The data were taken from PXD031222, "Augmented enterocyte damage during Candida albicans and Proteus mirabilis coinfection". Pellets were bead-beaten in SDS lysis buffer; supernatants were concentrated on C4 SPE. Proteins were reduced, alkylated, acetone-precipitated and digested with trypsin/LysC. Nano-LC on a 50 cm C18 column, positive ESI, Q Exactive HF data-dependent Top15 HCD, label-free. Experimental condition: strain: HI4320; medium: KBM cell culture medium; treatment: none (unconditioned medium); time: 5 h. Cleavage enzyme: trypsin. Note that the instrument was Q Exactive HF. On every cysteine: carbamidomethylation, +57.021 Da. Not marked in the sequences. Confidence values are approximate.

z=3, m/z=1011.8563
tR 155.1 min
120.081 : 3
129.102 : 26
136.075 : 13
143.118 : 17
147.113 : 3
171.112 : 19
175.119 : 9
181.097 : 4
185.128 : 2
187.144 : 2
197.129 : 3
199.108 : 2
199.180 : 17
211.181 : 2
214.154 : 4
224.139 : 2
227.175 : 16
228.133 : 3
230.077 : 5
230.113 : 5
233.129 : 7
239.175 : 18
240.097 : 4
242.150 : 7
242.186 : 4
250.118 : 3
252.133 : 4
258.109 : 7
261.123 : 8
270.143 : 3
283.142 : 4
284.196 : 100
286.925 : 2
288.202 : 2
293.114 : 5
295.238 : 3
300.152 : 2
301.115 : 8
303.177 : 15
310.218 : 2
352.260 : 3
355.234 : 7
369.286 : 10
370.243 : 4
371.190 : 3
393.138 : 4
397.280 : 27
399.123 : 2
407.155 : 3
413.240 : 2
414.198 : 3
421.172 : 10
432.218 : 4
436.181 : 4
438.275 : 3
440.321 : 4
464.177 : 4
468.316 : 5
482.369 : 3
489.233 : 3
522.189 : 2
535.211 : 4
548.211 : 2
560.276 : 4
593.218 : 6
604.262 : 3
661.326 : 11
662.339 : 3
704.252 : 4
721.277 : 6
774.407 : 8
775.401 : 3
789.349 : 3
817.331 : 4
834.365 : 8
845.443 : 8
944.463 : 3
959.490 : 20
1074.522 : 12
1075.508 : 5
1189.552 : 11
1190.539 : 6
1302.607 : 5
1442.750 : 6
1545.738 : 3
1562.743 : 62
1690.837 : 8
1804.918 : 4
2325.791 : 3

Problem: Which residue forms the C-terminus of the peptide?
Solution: R = arginine.

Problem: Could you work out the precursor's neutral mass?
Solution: Mass (neutral) 3032.547 Da, computed as (m/z − 1.00728) × 3.

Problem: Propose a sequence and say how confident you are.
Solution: GLILIADNYEQLKPYIDDNALTQEQR - 98%

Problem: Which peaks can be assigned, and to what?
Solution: y1 (175.119); y2 (303.177); y3 (432.218); y4 (560.276); y5 (661.326); y6 (774.407); y7 (845.443); y8 (959.490); y9 (1074.522); y10 (1189.552); y13 (1562.743); y14 (1690.837); b2 (171.112); b3 (284.196); b4 (397.280); a2 (143.118); a4 (369.286); int(IA) (185.128); int(LI-CO) (199.180); int(QL-CO) (214.154); int(LI) (227.175); int(DN) (230.077); int(TQ) (230.113); int(PY-CO) (233.129); int(EQ-H2O) (240.097); int(QL) (242.150); int(LK) (242.186); int(EQ) (258.109); int(PY) (261.123); int(YE) (293.114); int(ADN) (301.115); int(QLK) (370.243); int(EQL) (371.190); int(DNY) (393.138); int(NYE) (407.155); int(LIAD) (413.240); int(IADN) (414.198); int(YEQ) (421.172); int(ADNY) (464.177); int(PYID) (489.233); int(NYEQ) (535.211); int(PYIDD) (604.262); imm. Y (136.075)

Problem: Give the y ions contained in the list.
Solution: y1, y2, y3, y4, y5, y6, y7, y8, y9, y10, y13 and y14.